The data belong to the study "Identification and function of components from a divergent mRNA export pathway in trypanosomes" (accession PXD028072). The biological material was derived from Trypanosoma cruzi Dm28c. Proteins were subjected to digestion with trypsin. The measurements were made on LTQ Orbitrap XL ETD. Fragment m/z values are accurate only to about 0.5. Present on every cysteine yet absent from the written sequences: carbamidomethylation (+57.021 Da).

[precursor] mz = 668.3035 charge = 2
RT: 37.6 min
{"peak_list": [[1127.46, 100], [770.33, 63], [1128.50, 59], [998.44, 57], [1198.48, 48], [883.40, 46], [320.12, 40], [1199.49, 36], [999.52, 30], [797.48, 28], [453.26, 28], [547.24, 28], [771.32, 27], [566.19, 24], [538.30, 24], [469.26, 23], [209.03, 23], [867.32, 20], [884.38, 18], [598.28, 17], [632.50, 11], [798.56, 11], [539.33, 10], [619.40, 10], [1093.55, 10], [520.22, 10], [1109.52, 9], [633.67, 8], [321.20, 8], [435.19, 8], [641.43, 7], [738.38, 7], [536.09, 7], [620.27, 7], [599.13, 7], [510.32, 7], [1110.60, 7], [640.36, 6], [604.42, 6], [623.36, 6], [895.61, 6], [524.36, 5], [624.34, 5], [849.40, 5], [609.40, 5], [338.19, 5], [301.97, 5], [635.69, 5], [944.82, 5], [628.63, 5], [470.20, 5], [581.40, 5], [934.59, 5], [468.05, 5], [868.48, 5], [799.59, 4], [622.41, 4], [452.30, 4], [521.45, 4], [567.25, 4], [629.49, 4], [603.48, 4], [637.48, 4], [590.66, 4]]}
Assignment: HAEDITAEYMR [99%]
PTMs: none
Chemical formula: C56H86N16O20S
Matched intensity: 71%
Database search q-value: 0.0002
Source protein: Flagellar attachment zone protein 1 conserved domain-containing protein (TCDM_05004, V5AZQ0)
Position in protein: 157-167
Organism: Trypanosoma cruzi
Observed mass: 1334.592 Da
Marked peaks: 209.03: b2 | 320.12: b3-H2O | 338.19: b3 | 435.19: b4-H2O | 453.26: b4 | 469.26: y3 | 470.20: y3 M+1 | 566.19: b5 | 567.25: b5 M+1 | 598.28: y4 | 599.13: y4 M+1 | 738.38: b7 | 770.33: y6 | 771.32: y6 M+1 | 849.40: b8-H2O | 867.32: b8 | 868.48: b8 M+1 | 883.40: y7 | 884.38: y7 M+1 | 998.44: y8 | 999.52: y8 M+1 | 1109.52: y9-H2O | 1110.60: y9-H2O M+1 | 1127.46: y9 | 1128.50: y9 M+1 | 1198.48: y10 | 1199.49: y10 M+1